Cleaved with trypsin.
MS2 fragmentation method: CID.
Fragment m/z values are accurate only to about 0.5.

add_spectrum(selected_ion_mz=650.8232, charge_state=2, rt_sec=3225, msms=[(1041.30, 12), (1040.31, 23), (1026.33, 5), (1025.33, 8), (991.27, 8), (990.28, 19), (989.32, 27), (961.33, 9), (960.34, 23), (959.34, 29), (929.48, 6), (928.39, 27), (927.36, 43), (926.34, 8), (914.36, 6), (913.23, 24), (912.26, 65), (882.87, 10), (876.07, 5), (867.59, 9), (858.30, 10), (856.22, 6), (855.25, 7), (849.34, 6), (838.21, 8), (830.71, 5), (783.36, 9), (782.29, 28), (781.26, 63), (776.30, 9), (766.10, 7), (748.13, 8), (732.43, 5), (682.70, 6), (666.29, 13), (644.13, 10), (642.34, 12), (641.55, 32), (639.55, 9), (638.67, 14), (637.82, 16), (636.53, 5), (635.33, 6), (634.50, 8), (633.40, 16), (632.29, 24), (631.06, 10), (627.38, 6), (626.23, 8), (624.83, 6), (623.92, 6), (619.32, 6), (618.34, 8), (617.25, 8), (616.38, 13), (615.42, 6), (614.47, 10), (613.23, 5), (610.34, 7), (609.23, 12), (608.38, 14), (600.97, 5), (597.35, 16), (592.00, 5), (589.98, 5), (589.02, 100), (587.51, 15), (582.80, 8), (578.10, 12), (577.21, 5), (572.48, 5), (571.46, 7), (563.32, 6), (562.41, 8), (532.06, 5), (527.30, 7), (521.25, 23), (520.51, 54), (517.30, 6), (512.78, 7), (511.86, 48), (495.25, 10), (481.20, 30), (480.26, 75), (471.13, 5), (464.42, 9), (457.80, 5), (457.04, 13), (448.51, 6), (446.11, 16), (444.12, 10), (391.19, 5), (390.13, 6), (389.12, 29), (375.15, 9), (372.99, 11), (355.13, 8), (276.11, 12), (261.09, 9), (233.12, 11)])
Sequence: FLQMN[+0.9840]GYAVTR 98%
PTMs: deamidation on N5 | Elemental formula: C58H89N15O17S | Theoretical neutral mass: 1299.6282 Da | Explained intensity: 35% | Observed mass: 1299.632 Da
Ions assigned:
y(2)	276.11
y(3)	375.15
y(4)	446.11
y(5)	609.23
y(6)	666.29
y(7)	781.26
y(8)	912.26
y(9)	1040.31
y(9)++	520.51
y(10)++	577.21
b(2)	261.09
b(3)	389.12
b(7)	855.25
b(8)	926.34
b(9)	1025.33
y(9)-H2O++	511.86
b(7)-NH3	838.21
a(2)	233.12
prec-H2O++	641.55
b(3) M+1	390.13
y(7) M+1	782.29
y(8) M+1	913.23
b(9) M+1	1026.33
y(9) M+1	1041.30